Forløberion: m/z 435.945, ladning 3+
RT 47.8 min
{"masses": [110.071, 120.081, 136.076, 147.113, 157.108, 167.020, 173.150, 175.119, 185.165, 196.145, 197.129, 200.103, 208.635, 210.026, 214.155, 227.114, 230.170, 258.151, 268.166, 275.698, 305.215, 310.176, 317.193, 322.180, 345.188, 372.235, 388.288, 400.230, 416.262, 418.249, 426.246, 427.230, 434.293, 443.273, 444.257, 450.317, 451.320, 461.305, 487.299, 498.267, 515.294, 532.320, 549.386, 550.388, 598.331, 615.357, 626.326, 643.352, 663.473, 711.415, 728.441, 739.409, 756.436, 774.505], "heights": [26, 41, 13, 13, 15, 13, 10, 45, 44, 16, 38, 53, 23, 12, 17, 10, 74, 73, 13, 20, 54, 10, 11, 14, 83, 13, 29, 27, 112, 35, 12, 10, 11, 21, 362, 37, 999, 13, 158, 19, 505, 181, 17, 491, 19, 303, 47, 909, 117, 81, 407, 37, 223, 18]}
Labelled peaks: y1 +K(+304.21) at 451.320 | y2 +V at 550.388 | y2++ at 275.698 | y3 +L at 663.473 | b3 +RST at 345.188 | b4 +V at 444.257 | b5 +A at 515.294 | b5++ at 258.151 | b6 +Q at 643.352 | b6++ at 322.180 | b7 +L at 756.436 | y1-NH3 at 434.293 | y4-NH3 at 774.505 | b2-NH3 at 227.114 | b4-H2O at 426.246 | b4-NH3 at 427.230 | b5-NH3 at 498.267 | b6-NH3 at 626.326 | b7-NH3 at 739.409 | a3 at 317.193 | a4 at 416.262 | a5 at 487.299 | a6 at 615.357 | a7 at 728.441 | AQ internal at 200.103 | intact tag at 305.215
Match: RSTVAQLVK(+304.21)
Est. probability: 80%
Not ruled out: RSTVAQIVK(+304.21), probability 20%
The sequence fits with Ile and with Leu.
Precursor neutral mass: 1304.813 Da

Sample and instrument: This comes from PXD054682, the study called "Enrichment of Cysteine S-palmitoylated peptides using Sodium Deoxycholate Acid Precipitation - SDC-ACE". Species listed for the study: Acyrthosiphon pisum and Mus musculus. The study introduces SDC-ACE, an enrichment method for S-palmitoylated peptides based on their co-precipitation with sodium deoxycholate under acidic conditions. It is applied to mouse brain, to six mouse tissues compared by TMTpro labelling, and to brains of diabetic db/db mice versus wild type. Recorded for this sample: material: tissue membrane protein fraction (pooled TMT mix of six tissues); tmt channels: kidney, heart, brain, liver, brown adipose tissue, white adipose tissue (2 replicates each), tissue mixture; extract: SDC-ACE enriched de-palmitoylated peptides; method: TMTpro labelling, high pH RP fractionation, Orbitrap Exploris 480, HCD; fraction: high pH fraction 04. The protein sample was treated with trypsin for digestion. Fragmentation was carried out by HCD.